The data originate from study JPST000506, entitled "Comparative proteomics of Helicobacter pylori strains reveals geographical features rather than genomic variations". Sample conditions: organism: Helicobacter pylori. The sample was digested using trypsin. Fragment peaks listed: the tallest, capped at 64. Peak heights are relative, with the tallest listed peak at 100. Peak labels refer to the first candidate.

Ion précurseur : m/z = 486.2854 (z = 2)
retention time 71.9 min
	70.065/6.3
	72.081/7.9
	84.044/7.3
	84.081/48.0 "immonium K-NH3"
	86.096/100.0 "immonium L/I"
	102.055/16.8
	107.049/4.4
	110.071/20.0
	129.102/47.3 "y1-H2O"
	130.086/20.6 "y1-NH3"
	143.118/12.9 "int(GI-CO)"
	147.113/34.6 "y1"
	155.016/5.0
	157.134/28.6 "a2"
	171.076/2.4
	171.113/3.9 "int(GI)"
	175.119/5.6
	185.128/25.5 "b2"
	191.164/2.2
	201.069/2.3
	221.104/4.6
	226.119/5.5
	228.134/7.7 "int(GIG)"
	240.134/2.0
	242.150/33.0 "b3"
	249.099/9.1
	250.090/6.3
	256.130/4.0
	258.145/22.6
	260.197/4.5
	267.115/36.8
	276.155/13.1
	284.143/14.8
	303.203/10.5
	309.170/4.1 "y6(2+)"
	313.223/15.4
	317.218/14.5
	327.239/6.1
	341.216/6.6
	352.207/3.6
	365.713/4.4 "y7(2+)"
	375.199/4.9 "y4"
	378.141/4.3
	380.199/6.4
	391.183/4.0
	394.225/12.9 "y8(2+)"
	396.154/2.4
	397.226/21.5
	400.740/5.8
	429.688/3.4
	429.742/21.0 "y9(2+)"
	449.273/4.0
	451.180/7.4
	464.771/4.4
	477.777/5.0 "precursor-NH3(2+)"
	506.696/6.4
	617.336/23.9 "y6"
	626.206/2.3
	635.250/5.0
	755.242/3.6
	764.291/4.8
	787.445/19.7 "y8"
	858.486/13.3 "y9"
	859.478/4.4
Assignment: IAGIGK(cam)GGNK [0.70]; or another sequence or form [0.30]